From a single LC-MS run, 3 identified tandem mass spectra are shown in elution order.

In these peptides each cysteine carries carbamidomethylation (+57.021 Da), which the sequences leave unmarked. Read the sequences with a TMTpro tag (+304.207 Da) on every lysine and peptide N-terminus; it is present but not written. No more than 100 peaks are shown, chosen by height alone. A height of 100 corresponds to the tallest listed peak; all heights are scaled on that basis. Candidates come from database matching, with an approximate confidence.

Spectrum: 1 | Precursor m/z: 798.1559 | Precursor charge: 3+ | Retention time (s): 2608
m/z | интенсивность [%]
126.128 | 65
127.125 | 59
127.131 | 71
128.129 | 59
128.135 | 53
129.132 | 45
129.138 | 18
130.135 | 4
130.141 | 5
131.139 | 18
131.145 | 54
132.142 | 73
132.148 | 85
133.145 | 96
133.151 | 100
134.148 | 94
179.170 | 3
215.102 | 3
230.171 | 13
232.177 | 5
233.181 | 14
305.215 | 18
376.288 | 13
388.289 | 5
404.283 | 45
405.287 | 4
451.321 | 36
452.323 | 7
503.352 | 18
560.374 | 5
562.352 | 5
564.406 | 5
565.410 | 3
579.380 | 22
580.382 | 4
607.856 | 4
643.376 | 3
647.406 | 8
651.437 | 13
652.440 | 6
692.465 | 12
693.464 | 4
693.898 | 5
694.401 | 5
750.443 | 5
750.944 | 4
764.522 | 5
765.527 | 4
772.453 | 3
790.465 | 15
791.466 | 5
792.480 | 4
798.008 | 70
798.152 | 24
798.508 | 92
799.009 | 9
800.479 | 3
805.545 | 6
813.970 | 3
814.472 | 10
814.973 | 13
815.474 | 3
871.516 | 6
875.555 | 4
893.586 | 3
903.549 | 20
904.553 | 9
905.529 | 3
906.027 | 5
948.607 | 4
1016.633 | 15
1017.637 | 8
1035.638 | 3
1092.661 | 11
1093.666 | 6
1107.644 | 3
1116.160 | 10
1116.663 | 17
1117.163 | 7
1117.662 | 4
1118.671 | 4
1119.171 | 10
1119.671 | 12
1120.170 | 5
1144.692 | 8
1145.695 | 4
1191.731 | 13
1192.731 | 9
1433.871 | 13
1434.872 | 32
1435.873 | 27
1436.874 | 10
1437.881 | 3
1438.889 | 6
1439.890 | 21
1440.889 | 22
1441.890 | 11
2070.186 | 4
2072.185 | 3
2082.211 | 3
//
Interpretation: YLRPHLEATLQLSLK isolated at M+2
Match confidence: 0.90
Monoisotopic mass: 2389.4342 Da | Share of listed intensity explained: 56%
Peak labels: 133.15 [tag reporter], 133.15 [tag reporter], 134.15 [tag reporter], 132.15 [tag reporter], 132.14 [tag reporter], 127.13 [tag reporter], 126.13 [tag reporter], 127.13 [tag reporter], 128.13 [tag reporter], 131.15 [tag reporter], 128.14 [tag reporter], 129.13 [tag reporter], 451.32 [y1], 131.14 [tag reporter], 305.22 [whole tag], 129.14 [tag reporter], 814.97 [b11(2+) M+2], 651.44 [y3], 814.47 [b11(2+) M+1], 452.32 [y1 M+1], 652.44 [y3 M+1], 764.52 [y4], 564.41 [y2], 130.14 [tag reporter], 765.53 [y4 M+1], 875.56 [y5-NH3], 130.14 [tag reporter], 565.41 [y2 M+1], 815.47 [b11(2+) M+3], 813.97 [b11(2+)]

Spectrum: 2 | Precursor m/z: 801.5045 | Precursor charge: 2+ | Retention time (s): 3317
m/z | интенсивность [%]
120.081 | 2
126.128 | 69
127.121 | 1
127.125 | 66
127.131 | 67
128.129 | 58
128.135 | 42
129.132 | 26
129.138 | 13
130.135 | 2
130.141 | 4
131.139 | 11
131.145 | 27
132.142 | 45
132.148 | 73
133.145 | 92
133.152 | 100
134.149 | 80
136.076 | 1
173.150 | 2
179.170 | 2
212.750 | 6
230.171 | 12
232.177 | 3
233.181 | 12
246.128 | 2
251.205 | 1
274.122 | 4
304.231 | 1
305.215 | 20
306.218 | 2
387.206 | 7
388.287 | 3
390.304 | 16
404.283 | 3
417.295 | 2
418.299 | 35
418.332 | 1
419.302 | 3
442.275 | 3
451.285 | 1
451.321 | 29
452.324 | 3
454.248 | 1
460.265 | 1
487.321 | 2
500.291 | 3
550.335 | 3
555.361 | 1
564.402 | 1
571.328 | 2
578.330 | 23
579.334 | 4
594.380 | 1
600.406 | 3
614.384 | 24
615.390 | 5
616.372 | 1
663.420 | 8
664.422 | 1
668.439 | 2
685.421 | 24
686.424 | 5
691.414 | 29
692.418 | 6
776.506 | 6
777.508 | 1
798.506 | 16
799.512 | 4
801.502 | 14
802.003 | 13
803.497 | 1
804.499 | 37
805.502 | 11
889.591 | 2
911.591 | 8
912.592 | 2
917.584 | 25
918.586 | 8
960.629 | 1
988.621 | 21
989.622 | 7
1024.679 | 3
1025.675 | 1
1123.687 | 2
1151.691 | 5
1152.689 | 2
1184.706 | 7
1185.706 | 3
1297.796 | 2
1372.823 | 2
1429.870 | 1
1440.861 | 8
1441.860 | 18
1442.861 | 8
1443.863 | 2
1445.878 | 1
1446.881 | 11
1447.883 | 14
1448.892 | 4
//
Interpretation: ICLLLAYK
Match confidence: 0.99
Monoisotopic mass: 1600.9872 Da | Mass error: +4.5 ppm | Share of listed intensity explained: 90%
Peak labels: 133.15 [tag reporter], 133.15 [tag reporter], 134.15 [tag reporter], 132.15 [tag reporter], 126.13 [tag reporter], 127.13 [tag reporter], 127.13 [tag reporter], 128.13 [tag reporter], 132.14 [tag reporter], 128.14 [tag reporter], 804.50 [b4], 418.30 [b1], 691.41 [b3], 451.32 [y1], 131.15 [tag reporter], 129.13 [tag reporter], 917.58 [b5], 685.42 [y3], 614.38 [y2], 578.33 [b2], 988.62 [b6], 305.22 [whole tag], 798.51 [y4], 390.30 [a1], 801.50 [precursor(2+)], 802.00 [precursor(2+) M+1], 129.14 [tag reporter], 131.14 [tag reporter], 805.50 [b4 M+1], 911.59 [y5], 663.42 [a3], 918.59 [b5 M+1], 387.21 [int(CLL)], 1184.71 [y7], 989.62 [b6 M+1], 776.51 [a4], 692.42 [b3 M+1], 686.42 [y3 M+1], 1151.69 [b7], 615.39 [y2 M+1], 274.12 [int(CL)], 130.14 [tag reporter], 799.51 [y4 M+1], 579.33 [b2 M+1], 419.30 [b1 M+1], 1185.71 [y7 M+1], 1024.68 [y6], 452.32 [y1 M+1], 550.34 [a2], 500.29 [int(CLLL)], 912.59 [y5 M+1], 889.59 [a5], 306.22 [whole tag M+1], 130.14 [tag reporter], 1152.69 [b7 M+1], 1123.69 [a7], 246.13 [int(CL-CO)], 664.42 [a3 M+1], 127.12 [tag reporter], 136.08 [immonium Y], 960.63 [a6], 777.51 [a4 M+1], 1025.68 [y6 M+1]

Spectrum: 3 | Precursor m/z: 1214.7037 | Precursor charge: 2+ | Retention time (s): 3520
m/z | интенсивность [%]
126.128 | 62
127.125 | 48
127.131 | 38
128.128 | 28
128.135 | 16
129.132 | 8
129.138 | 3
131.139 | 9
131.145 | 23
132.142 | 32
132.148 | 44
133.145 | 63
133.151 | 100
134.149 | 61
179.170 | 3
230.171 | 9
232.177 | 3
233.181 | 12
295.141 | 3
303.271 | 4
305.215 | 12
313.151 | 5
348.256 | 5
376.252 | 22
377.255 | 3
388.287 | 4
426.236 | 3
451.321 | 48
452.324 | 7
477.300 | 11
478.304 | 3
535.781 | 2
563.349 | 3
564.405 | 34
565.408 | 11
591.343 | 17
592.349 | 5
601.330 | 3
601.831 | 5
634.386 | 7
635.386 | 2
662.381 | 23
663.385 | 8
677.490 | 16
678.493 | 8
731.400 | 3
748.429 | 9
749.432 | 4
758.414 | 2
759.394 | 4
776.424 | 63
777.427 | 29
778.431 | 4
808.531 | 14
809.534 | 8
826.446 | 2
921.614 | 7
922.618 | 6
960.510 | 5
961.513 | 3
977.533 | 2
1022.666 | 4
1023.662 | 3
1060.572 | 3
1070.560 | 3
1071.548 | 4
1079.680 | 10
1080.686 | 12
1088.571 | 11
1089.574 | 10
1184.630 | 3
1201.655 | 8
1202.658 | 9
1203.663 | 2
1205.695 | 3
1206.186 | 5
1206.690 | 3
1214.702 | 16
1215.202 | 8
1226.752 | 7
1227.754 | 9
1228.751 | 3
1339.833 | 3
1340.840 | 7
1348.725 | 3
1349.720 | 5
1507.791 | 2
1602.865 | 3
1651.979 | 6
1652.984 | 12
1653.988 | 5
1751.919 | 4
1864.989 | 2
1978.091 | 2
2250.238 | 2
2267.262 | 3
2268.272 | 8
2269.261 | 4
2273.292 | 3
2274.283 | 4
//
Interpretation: ATNANPSQLFGTLMILK isolated at M+1
Match confidence: 0.99
Monoisotopic mass: 2426.3852 Da | Share of listed intensity explained: 90%
Peak labels: 133.15 [tag reporter], 133.15 [tag reporter], 776.42 [b5], 126.13 [tag reporter], 134.15 [tag reporter], 127.13 [tag reporter], 451.32 [y1], 132.15 [tag reporter], 127.13 [tag reporter], 564.41 [y2], 132.14 [tag reporter], 777.43 [b5 M+1], 128.13 [tag reporter], 131.15 [tag reporter], 662.38 [b4], 376.25 [b1], 591.34 [b3], 677.49 [y3], 128.14 [tag reporter], 808.53 [y4], 305.22 [whole tag], 1652.98 [y12 M+1], 1080.69 [y7 M+1], 565.41 [y2 M+1], 1088.57 [b8], 477.30 [b2], 1079.68 [y7], 1089.57 [b8 M+1], 1227.75 [y8 M+1], 748.43 [a5], 1202.66 [b9 M+1], 131.14 [tag reporter], 1201.66 [b9], 129.13 [tag reporter], 663.39 [b4 M+1], 809.53 [y4 M+1], 678.49 [y3 M+1], 452.32 [y1 M+1], 921.61 [y5], 1340.84 [y9 M+1], 1226.75 [y8], 634.39 [a4], 922.62 [y5 M+1], 1651.98 [y12], 348.26 [a1], 1349.72 [b10 M+1], 313.15 [int(PSQ)], 960.51 [b7], 592.35 [b3 M+1], 1653.99 [y12 M+2], 759.39 [b5-NH3], 749.43 [a5 M+1], 1071.55 [b8-NH3], 778.43 [b5 M+2], 1022.67 [y6], 1348.73 [b10], 1070.56 [b8-H2O], 129.14 [tag reporter], 377.26 [b1 M+1], 1339.83 [y9], 426.24 [int(PSQL)], 478.30 [b2 M+1], 1060.57 [a8], 1023.66 [y6 M+1], 961.51 [b7 M+1], 563.35 [a3], 295.14 [int(PSQ-H2O)], 1228.75 [y8 M+2], 1205.70 [precursor-NH3(2+)], 1184.63 [b9-NH3], 635.39 [a4 M+1], 758.41 [b5-H2O], 1203.66 [b9 M+2]

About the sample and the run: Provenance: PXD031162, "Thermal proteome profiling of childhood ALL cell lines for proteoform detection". The sample is from Homo sapiens. Cells heated 3 min at 8 temperatures (41–63 °C), freeze-thaw lysis, soluble fraction digested with Lys-C/trypsin, TMTpro 16-plex labeled (two cell lines per set), HiRIEF fractionation (pI 3-10), nanoLC C18 on Q Exactive HF, DDA top5 HCD. The sample: material: cells; health: childhood B cell precursor acute lymphoblastic leukemia; extract: soluble protein after heat treatment; fraction: 56. The enzyme used for digestion was trypsin. Instrument = Q Exactive HF; fragmentation = HCD.